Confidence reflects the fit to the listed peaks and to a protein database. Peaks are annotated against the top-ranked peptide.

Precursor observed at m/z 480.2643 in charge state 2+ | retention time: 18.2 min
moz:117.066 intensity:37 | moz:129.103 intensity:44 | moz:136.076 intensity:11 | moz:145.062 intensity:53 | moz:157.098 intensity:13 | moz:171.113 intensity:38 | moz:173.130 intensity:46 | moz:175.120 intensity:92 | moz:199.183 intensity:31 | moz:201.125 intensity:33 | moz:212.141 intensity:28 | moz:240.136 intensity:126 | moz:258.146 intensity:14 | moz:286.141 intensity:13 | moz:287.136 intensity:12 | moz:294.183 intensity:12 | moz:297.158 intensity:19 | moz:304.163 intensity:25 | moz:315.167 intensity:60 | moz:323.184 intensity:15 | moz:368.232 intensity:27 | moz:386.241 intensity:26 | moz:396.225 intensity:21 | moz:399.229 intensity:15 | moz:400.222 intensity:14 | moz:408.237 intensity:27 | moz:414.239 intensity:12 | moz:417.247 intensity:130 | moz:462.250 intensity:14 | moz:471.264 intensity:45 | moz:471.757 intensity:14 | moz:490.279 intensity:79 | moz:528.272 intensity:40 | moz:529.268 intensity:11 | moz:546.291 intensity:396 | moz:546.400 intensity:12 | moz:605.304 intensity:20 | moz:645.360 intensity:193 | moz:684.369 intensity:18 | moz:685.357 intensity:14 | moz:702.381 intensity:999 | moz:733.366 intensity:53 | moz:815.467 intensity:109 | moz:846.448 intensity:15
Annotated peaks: [(175.12, "y1 +R"), (304.16, "y2 +E"), (417.25, "y3 +L"), (546.29, "y4 +E"), (645.36, "y5 +V"), (323.18, "y5++"), (702.38, "y6 +G"), (815.47, "y7 +L"), (408.24, "y7++"), (145.06, "b2 +GS"), (258.15, "b3 +L"), (315.17, "b4 +G"), (414.24, "b5 +V"), (287.14, "y2-NH3"), (400.22, "y3-NH3"), (529.27, "y4-NH3"), (684.37, "y6-H2O"), (685.36, "y6-NH3"), (240.14, "b3-H2O"), (297.16, "b4-H2O"), (396.23, "b5-H2O"), (117.07, "a2"), (386.24, "a5"), (471.26, "p-H2O++"), (129.10, "int(GV-CO)"), (157.10, "int(GV)"), (171.11, "int(LG)"), (173.13, "int(SL-CO)"), (201.13, "int(SL)"), (286.14, "int(GVE)")]
Top candidate: GSLGVELER 99%
Elemental formula: C40H70N12O15 | Monoisotopic mass: 958.5084 Da | Mass error: +5.9 ppm | Share of listed intensity explained: 88% | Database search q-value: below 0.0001 | Species: Acididesulfobacillus acetoxydans | Order not shown by the fragments: G1-S2

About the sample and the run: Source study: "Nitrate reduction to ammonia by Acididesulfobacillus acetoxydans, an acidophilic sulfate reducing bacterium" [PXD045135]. Organism: Acididesulfobacillus acetoxydans. The sample: strain: DSM 29876; material: cells; medium: anoxic basal medium with glycerol and yeast extract; time: mid-exponential phase; treatment: nitrate as electron acceptor (20 mM nitrate). Protein digestion was performed with trypsin. Mass spectrometer Orbitrap Exploris 480, fragmentation HCD.